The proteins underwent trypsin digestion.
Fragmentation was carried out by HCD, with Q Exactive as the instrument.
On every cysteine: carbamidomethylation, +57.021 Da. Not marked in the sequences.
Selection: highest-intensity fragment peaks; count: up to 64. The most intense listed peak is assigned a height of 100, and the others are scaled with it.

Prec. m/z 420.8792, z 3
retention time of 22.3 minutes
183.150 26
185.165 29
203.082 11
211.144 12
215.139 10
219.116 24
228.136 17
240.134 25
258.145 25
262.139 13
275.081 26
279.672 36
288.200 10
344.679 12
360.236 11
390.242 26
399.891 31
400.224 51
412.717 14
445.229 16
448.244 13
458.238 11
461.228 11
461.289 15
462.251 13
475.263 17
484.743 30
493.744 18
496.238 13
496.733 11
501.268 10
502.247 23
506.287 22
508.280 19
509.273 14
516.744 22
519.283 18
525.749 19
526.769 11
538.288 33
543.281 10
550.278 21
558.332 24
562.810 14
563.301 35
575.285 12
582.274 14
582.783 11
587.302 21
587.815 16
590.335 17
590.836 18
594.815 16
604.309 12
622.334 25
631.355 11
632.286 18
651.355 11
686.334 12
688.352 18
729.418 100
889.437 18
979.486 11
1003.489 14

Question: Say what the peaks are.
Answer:
ion	m/z
y6	729.418
y3	390.242
b3-H2O	240.134
b3	258.145
y8^2	502.247
y9-NH3^2	550.278
y10^2	587.302
y4	519.283
y7	889.437
y7^2	445.229
y8	1003.489
y2	262.139
y4-H2O	501.268

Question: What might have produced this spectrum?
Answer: SGINCPIQ(deam)KDK
Probability correct: 0.99